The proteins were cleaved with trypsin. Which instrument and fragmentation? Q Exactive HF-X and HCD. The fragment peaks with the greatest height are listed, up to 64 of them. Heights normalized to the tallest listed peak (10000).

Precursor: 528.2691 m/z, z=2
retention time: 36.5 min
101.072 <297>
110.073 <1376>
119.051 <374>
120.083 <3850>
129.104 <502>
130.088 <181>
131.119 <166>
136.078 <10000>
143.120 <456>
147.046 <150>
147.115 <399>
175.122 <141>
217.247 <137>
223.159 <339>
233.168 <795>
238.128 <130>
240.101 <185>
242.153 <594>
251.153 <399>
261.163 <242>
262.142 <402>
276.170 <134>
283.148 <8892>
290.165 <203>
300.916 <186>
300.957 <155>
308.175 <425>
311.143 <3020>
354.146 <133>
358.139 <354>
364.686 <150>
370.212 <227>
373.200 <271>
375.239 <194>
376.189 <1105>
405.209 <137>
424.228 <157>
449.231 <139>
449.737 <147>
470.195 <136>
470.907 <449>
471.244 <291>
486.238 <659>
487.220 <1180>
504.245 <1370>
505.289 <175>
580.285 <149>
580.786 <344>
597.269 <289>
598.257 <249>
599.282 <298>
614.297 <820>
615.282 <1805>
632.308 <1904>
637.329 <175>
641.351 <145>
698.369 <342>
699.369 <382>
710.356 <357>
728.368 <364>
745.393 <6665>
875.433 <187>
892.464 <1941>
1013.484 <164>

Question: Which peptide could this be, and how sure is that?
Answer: YFLQQNDK
Match confidence: confident

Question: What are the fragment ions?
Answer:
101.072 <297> [imm. Q]
110.073 <1376> [n/a]
119.051 <374> [n/a]
120.083 <3850> [imm. F]
129.104 <502> [y1-18]
130.088 <181> [y1-17]
131.119 <166> [n/a]
136.078 <10000> [imm. Y]
143.120 <456> [n/a]
147.046 <150> [n/a]
147.115 <399> [y1]
175.122 <141> [n/a]
217.247 <137> [n/a]
223.159 <339> [n/a]
233.168 <795> [internal-FL-28]
238.128 <130> [n/a]
240.101 <185> [n/a]
242.153 <594> [internal-LQ]
251.153 <399> [n/a]
261.163 <242> [internal-FL]
262.142 <402> [y2]
276.170 <134> [n/a]
283.148 <8892> [a2]
290.165 <203> [n/a]
300.916 <186> [n/a]
300.957 <155> [n/a]
308.175 <425> [n/a]
311.143 <3020> [b2]
354.146 <133> [n/a]
358.139 <354> [internal-QND]
364.686 <150> [y6-17(2+)]
370.212 <227> [internal-LQQ]
373.200 <271> [y6(2+)]
375.239 <194> [n/a]
376.189 <1105> [y3]
405.209 <137> [n/a]
424.228 <157> [b3]
449.231 <139> [n/a]
449.737 <147> [n/a]
470.195 <136> [n/a]
470.907 <449> [n/a]
471.244 <291> [n/a]
486.238 <659> [y4-18]
487.220 <1180> [y4-17]
504.245 <1370> [y4]
505.289 <175> [n/a]
580.285 <149> [n/a]
580.786 <344> [n/a]
597.269 <289> [n/a]
598.257 <249> [n/a]
599.282 <298> [n/a]
614.297 <820> [y5-18]
615.282 <1805> [y5-17]
632.308 <1904> [y5]
637.329 <175> [n/a]
641.351 <145> [n/a]
698.369 <342> [n/a]
699.369 <382> [n/a]
710.356 <357> [n/a]
728.368 <364> [y6-17]
745.393 <6665> [y6]
875.433 <187> [y7-17]
892.464 <1941> [y7]
1013.484 <164> [n/a]

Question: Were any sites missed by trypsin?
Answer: None.

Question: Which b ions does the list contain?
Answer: b2 and b3.

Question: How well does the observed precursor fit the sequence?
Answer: m/z calculated: 528.2615. Resulting error: +14.5 ppm.